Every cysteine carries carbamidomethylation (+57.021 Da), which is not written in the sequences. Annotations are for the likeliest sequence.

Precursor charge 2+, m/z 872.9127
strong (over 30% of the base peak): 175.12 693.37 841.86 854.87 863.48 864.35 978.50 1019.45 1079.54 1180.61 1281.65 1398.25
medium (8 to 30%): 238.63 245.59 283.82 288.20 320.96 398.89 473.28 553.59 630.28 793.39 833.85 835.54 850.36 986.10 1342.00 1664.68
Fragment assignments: y(1) +R (175.12), y(2) +I (288.20), y(4) +GQ (473.28), y(6) +GY (693.37), y(8) +GL (863.48), y(9) +D (978.50), y(10) +T (1079.54), y(11) +T (1180.61), y(12) +T (1281.65), b(9)-H2O (864.35)
Proposed peptide: GM[+15.9949]TGTTTTDGLGYGQIR (firm)
PTMs: oxidation on M2; Protein match: Lipoprotein (Bd1400, Q6MN61); Location: 123-139; Residues whose order the peaks leave open: G1-T5, G10-L11, G12-Y13, G14-Q15

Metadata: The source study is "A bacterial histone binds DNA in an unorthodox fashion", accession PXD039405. Enzymatic digestion was performed using trypsin. The fragments were produced by HCD.